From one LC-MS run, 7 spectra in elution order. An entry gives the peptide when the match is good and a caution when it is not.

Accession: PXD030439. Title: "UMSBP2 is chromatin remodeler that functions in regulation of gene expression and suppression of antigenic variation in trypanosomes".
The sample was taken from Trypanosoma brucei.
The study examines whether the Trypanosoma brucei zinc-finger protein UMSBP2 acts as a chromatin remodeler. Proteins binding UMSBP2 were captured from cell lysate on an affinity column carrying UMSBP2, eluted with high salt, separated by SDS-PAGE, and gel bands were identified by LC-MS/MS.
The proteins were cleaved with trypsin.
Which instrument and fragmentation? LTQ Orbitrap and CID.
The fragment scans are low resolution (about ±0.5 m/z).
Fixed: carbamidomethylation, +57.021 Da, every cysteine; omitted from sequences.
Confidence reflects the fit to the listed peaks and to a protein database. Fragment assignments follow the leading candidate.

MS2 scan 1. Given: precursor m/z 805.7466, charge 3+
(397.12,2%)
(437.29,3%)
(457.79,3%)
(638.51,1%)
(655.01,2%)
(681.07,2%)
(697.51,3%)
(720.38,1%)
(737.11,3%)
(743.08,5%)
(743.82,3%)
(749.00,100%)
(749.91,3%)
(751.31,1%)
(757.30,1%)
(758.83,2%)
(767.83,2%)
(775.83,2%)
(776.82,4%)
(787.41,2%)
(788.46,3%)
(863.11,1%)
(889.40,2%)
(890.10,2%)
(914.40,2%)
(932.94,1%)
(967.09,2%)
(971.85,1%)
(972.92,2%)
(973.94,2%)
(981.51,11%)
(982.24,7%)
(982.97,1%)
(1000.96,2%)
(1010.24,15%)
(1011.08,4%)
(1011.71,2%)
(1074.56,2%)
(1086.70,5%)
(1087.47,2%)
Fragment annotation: no ion series assigned
Rank 1: no confident match
Neutral mass: 2414.218 Da

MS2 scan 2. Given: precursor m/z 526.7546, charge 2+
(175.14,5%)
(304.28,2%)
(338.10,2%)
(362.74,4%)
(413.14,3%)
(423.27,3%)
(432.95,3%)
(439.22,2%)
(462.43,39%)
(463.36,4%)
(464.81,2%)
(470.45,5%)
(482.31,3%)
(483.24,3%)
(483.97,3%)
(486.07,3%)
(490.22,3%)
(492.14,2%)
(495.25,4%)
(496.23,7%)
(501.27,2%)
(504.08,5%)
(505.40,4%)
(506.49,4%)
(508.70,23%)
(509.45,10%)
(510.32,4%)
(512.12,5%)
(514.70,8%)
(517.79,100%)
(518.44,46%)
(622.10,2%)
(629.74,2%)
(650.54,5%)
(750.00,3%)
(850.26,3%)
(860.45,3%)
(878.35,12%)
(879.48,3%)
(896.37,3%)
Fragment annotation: no ion series assigned
Rank 1: no confident match
Neutral mass: 1051.495 Da

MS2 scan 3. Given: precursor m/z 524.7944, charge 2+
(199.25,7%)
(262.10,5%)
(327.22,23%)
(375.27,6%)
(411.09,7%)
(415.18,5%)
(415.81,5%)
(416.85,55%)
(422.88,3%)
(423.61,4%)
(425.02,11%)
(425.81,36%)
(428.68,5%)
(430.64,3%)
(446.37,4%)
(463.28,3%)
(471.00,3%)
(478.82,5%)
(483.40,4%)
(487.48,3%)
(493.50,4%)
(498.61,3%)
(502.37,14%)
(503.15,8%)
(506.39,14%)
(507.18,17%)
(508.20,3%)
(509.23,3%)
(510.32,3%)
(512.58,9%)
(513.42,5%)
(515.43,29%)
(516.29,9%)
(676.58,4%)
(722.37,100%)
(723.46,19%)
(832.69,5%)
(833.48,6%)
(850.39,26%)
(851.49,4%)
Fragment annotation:
722.37 y6
416.85 y7-H2O^2+
425.81 y7^2+
850.39 y7
327.22 b3
723.46 y6 isotope
199.25 b2
375.27 y3
833.48 y7-NH3
262.10 y2
851.49 y7 isotope
483.40 a5
Rank 1: VVQPSYISR (prob. 0.75)
Neutral mass: 1047.574 Da

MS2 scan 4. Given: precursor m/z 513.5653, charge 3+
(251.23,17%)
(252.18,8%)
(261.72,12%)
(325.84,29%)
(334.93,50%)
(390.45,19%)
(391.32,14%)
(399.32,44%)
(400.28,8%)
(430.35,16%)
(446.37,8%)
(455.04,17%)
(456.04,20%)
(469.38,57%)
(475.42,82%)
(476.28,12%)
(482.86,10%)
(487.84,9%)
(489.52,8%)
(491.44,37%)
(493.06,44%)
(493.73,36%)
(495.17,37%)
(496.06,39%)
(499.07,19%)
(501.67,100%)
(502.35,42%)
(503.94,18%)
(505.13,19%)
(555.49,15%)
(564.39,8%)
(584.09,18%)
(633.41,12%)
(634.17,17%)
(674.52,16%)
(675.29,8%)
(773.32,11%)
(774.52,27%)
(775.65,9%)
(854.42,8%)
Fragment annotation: no ion series assigned
Rank 1: unassigned
Neutral mass: 1537.674 Da

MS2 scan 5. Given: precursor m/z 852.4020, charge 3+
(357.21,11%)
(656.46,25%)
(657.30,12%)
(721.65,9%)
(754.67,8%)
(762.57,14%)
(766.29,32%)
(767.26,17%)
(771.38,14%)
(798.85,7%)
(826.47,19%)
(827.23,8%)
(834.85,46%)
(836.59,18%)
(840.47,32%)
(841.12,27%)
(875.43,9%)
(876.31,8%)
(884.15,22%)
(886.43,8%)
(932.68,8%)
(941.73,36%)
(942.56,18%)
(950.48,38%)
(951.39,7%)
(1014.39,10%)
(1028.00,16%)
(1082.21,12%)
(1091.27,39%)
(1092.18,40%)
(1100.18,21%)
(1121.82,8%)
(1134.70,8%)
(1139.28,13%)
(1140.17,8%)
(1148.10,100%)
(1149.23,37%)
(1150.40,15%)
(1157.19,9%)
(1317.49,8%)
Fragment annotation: no ion series assigned
Rank 1: unknown
Neutral mass: 2554.184 Da

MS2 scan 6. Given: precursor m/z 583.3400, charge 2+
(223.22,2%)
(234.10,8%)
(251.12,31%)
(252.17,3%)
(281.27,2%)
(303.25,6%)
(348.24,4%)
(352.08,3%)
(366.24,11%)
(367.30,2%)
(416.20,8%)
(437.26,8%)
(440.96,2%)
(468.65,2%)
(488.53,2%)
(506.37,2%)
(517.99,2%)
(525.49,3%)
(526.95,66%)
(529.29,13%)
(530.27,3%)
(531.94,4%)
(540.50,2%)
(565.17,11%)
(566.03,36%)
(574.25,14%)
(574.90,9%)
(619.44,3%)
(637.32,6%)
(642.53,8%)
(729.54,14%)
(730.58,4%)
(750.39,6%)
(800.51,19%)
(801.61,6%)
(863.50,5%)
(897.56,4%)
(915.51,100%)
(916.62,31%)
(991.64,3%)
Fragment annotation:
915.51 y8
526.95 y9^2+
251.12 b2
916.62 y8 isotope
800.51 y7
729.54 y6
574.25 p-H2O^2+
529.29 y4
366.24 b3
416.20 y3
437.26 b4
642.53 y5
234.10 b2-NH3
750.39 b7
801.61 y7 isotope
637.32 b6
303.25 y2
863.50 b8
730.58 y6 isotope
348.24 b3-H2O
897.56 y8-H2O
991.64 b9
619.44 b6-H2O
530.27 y4 isotope
506.37 b5-H2O
367.30 b3 isotope
223.22 a2
Rank 1: IHDASLLLQR (prob. 0.99)
Intensity explained: 82%
Neutral mass: 1164.665 Da

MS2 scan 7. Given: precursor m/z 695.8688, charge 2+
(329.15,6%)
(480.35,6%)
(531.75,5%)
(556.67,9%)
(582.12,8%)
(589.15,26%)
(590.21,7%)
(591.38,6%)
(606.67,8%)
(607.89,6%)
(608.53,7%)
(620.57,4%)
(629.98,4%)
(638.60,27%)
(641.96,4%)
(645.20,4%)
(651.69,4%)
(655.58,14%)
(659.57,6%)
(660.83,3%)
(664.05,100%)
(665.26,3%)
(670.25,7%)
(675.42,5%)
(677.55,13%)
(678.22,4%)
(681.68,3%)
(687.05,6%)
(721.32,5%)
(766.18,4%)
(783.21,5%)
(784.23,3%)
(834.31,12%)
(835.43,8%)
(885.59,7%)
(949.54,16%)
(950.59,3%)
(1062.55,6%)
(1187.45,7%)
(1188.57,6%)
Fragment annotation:
638.60 y11^2+
589.15 y10^2+
949.54 y8
834.31 y7
835.43 y7 isotope
670.25 b6
1187.45 b10
480.35 y4
1062.55 y9
329.15 b3
687.05 p-H2O^2+
721.32 y6
783.21 b7
531.75 y9^2+
950.59 y8 isotope
784.23 b7 isotope
Rank 1: DVNLDLIKM(+15.99)EGK (prob. 0.99)
Intensity explained: 38%
Neutral mass: 1389.723 Da